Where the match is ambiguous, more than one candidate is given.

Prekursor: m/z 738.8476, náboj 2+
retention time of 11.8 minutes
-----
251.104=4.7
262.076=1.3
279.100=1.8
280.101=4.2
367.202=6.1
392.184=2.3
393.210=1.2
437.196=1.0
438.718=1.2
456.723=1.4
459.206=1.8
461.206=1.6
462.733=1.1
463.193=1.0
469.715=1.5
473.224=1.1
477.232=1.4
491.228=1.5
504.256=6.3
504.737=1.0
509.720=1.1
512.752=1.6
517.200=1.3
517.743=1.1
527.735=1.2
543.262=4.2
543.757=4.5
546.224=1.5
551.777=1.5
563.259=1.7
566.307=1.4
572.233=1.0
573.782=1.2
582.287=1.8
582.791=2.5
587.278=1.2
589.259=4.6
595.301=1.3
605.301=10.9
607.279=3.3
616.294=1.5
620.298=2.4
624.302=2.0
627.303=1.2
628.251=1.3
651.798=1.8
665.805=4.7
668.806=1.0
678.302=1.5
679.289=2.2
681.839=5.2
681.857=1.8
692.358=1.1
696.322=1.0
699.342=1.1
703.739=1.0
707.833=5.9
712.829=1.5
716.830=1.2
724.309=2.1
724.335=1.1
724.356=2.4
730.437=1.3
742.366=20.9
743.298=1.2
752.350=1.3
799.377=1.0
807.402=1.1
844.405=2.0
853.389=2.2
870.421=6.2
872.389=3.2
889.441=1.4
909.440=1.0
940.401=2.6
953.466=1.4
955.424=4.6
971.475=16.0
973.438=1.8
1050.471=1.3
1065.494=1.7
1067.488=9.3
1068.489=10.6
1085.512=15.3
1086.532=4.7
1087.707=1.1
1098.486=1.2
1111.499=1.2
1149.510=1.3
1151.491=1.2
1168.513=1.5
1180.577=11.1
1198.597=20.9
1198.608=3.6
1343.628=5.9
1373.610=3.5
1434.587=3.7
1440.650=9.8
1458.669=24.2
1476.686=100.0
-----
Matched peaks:
y3 +GYK: 367.202
y4 +H: 504.256
y5 +T: 605.301
y6 +H: 742.366
y7 +Q: 870.421
y8 +T: 971.475
y9 +N: 1085.512
y9(2+): 543.262
y10 +L: 1198.597
b2 +DY: 279.100
b3 +L: 392.184
b5 +NT: 607.279
b7 +QH: 872.389
b8 +T: 973.438
b11(2+) +HGY: 665.805
y6-18: 724.356
y7-17: 853.389
y8-18: 953.466
y8-18(2+): 477.232
y9-18: 1067.488
y9-17: 1068.489
y10-18: 1180.577
y11-18: 1343.628
b5-18: 589.259
b8-18: 955.424
b10-18: 1149.510
a2: 251.104
prec: 1476.686
What it could be:
* DYLNTQHTHGYK | secure, 99%
Monoisotopic mass: 1475.6793 Da
Cleavages seen: 9 of 11
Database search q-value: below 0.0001
From protein: Alpha-2-HS-glycoprotein 2 (LOC116046162, A0A8D0CRV6)
Residues: 41-52
Stretches of unproven order: D1-Y2, G10-Y11

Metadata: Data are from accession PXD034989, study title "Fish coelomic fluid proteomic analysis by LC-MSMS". The study characterises the proteome of rainbow trout coelomic fluid and looks for proteins that explain why salmonid eggs stay viable after ovulation. Coelomic fluid from three salmonid species was compared with ovarian fluid from non-salmonid fishes. Rainbow trout coelomic fluid was also fractionated by gel filtration and anion exchange, and the fractions that preserved egg viability were analysed. The peptides come from proteins digested with trypsin. The data come from timsTOF Pro.